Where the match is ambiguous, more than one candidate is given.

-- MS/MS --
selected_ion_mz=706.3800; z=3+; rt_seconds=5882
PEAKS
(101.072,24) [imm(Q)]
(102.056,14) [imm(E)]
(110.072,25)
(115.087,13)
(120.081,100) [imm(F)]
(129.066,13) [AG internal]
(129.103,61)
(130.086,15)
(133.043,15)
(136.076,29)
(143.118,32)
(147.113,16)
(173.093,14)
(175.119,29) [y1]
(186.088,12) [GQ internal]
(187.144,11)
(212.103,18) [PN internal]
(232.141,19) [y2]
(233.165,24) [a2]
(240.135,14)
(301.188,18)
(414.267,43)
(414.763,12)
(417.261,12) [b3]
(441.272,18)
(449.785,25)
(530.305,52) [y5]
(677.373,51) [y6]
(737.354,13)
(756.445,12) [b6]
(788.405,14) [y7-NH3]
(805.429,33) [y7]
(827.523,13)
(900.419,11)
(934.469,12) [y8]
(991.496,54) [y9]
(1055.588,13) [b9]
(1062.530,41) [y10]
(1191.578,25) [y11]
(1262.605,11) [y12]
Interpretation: FLRKPNVAEAGEQFGQLGR
Estimated confidence: secure, 99%
Chemical formula: C94H149N29O27; Monoisotopic mass: 2116.1178 Da; Precursor error: +0.2 ppm; Share of listed intensity explained: 59%; Bond coverage: 12 of 18; Protein's organism: Homo sapiens; Neutral mass: 2116.118 Da

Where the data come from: organism=Homo sapiens. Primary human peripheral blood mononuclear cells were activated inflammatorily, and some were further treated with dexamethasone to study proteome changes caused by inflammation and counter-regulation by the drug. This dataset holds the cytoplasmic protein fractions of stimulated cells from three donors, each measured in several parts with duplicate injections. Experimental condition: material: peripheral blood mononuclear cells; treatment: inflammatory stimulation; extract: cytoplasmic protein fraction; method: Q Exactive, shotgun LC-MS/MS. The sample was digested using trypsin. Spectra were acquired by HCD fragmentation.